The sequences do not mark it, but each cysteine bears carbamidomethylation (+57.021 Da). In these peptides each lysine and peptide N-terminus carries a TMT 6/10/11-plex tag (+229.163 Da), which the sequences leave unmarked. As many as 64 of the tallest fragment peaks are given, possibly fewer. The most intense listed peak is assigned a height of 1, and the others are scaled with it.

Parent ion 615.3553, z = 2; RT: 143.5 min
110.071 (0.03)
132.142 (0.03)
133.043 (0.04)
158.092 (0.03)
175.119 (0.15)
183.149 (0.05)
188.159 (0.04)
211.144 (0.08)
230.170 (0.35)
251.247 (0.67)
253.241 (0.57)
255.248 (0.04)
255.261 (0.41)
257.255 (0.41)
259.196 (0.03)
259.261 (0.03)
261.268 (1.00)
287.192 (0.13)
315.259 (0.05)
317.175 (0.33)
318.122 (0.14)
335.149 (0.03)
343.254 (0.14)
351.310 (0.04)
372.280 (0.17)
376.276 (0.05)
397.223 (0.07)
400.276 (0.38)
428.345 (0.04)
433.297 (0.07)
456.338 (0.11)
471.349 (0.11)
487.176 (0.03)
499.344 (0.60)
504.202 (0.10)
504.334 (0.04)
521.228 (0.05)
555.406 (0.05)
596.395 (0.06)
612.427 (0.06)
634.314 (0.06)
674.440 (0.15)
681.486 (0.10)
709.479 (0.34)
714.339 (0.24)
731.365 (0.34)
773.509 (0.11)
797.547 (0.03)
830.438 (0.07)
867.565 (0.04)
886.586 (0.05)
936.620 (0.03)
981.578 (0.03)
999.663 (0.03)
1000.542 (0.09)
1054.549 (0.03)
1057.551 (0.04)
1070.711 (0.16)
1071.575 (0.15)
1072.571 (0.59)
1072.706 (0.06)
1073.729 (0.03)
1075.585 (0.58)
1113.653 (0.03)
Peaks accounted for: 175.12 = y1 +R, 335.15 = y2 +C, 521.23 = y3 +W, 634.31 = y4 +L, 731.37 = y5 +P, 830.44 = y6 +V, 287.19 = b1 +G, 400.28 = b2 +L, 499.34 = b3 +V, 596.40 = b4 +P, 709.48 = b5 +L, 158.09 = y1-NH3, 318.12 = y2-NH3, 504.20 = y3-NH3, 714.34 = y5-NH3, 259.20 = a1, 372.28 = a2, 471.35 = a3, 681.49 = a5, 397.22 = internal-PLW, 133.04 = C(cam) immonium, 230.17 = whole tag
Best hit: GLVPLWCR
Certainty: very high
Modified residues: only the fixed ones
Monoisotopic mass: 1228.6953 Da
Mass error: +0.6 ppm
Bonds covered: 7 of 7
Measured neutral mass: 1228.696 Da
Probable second peptide in the scan: LLVGLAGK/2 at m/z 614.92, with 376.28 = y1, 433.30 = y2, 456.34 = b2, 504.33 = y3, 555.41 = b3, 612.43 = b4, 674.44 = y5, 773.51 = y6, 886.59 = y7

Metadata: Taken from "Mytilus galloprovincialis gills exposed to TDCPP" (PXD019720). Sample origin: Mytilus galloprovincialis. Sample conditions: run type: fraction series; material: gills; mixed conditions: control, solvent control (acetone) and TDCPP 10 µg/L at 7 and 28 days; extract: high pH reversed-phase peptide fraction; fraction: fraction 8. Enzyme: trypsin. Spectrometer: LTQ Orbitrap Elite.